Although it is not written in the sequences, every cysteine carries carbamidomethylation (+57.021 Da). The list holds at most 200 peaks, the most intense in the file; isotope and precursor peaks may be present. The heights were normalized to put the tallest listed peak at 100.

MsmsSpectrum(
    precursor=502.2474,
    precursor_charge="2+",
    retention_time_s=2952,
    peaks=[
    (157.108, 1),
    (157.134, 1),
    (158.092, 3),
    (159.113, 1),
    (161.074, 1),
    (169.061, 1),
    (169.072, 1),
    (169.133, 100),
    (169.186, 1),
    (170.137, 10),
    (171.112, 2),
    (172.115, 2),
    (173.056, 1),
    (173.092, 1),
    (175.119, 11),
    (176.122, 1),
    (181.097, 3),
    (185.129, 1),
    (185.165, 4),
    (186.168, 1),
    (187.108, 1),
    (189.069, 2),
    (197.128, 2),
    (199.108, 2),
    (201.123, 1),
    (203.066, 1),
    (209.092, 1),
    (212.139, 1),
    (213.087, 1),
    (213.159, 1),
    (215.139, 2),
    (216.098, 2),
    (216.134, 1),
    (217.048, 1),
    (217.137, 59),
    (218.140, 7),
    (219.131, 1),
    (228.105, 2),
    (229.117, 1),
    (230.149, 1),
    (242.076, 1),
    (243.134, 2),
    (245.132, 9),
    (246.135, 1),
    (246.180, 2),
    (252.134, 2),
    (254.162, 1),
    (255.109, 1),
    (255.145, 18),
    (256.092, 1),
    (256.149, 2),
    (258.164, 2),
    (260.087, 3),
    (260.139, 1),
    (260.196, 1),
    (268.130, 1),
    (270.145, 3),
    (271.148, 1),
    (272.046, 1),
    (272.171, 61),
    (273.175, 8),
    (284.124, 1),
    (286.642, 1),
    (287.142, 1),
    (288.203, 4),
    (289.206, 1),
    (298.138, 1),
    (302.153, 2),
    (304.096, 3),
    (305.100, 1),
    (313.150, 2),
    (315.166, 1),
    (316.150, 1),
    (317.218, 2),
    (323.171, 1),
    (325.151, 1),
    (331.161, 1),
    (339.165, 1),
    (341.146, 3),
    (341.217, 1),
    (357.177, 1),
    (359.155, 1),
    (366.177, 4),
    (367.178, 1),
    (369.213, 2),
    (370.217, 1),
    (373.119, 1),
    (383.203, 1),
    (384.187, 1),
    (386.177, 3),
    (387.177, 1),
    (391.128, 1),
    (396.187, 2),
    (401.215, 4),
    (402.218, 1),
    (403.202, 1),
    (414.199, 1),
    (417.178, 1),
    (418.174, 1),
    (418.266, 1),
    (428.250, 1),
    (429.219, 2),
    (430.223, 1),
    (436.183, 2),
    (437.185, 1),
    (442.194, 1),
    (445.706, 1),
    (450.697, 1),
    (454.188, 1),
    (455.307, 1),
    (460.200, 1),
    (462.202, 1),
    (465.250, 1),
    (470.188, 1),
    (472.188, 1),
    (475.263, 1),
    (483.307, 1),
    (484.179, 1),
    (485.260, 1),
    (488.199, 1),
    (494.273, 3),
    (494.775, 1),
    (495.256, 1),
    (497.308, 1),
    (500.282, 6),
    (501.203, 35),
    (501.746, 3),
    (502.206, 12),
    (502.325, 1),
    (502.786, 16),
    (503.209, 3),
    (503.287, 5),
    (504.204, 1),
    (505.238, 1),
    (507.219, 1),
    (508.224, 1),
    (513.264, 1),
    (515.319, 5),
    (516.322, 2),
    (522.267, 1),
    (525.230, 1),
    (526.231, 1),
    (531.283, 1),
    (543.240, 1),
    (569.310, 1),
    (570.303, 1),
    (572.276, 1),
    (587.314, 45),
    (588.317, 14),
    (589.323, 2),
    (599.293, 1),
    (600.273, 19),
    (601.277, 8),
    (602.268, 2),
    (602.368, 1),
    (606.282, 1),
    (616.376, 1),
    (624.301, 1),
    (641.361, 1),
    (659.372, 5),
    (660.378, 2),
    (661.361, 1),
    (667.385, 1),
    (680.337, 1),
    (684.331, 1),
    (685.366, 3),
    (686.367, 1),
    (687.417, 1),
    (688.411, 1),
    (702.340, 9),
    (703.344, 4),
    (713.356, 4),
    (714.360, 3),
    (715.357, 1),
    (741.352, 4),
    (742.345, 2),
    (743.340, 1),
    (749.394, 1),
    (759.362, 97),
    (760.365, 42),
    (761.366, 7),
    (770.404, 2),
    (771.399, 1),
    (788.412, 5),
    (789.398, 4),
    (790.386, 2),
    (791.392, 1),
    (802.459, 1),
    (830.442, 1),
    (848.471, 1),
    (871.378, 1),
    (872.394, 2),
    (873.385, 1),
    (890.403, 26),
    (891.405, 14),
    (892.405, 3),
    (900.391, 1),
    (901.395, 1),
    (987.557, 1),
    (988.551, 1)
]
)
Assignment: LMGDSVEPR
Reliability: high, 99%
Modified residues: none
Elemental formula: C41H70N12O15S
Monoisotopic mass: 1002.4804 Da
Error: -0.2 ppm
Bond coverage: 8 of 8
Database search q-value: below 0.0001
Source protein: DNA gyrase subunit B (gyrB, Q5LWU8)
Protein's organism: Ruegeria pomeroyi
Neutral mass: 1002.480 Da
Peaks accounted for: 157.11 y1-H2O, 158.09 y1-NH3, 159.11 internal SV-CO, 161.07 internal MG-CO, 173.06 internal GD, 175.12 y1, 176.12 y1 iso1, 187.11 internal SV, 189.07 internal MG, 201.12 internal VE-CO, 203.07 internal DS, 217.14 a2, 218.14 a2 iso1, 229.12 internal VE, 242.08 internal GDS-H2O, 245.13 b2, 246.14 b2 iso1, 254.16 y2-H2O, 255.15 y2-NH3, 256.15 y2-NH3 iso1, 260.09 internal GDS, 272.17 y2, 273.18 y2 iso1, 298.14 internal SVE-H2O, 302.15 b3, 304.10 internal MGD, 305.10 internal MGD iso1, 316.15 internal SVE, 359.16 internal GDSV, 383.20 y3-H2O, 384.19 y3-NH3, 391.13 internal MGDS, 401.22 y3, 402.22 y3 iso1, 417.18 b4, 445.71 y8 2+, 500.28 y4, 587.31 y5, 588.32 y5 iso1, 589.32 y5 iso2, 684.33 y6-H2O, 702.34 y6, 703.34 y6 iso1, 741.35 y7-H2O, 759.36 y7, 760.37 y7 iso1, 761.37 y7 iso2, 872.39 y8-H2O, 890.40 y8, 891.41 y8 iso1, 892.41 y8 iso2
Likely interfering peptide: RVNIPSYR (2+), giving 370.22 b3, 522.27 y4, 667.39 b6, 749.39 y6

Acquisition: The study's record names Alteromonas macleodii and Ruegeria pomeroyi DSS-3. Cleavage enzyme: trypsin. For these measurements the instrument was Orbitrap Fusion.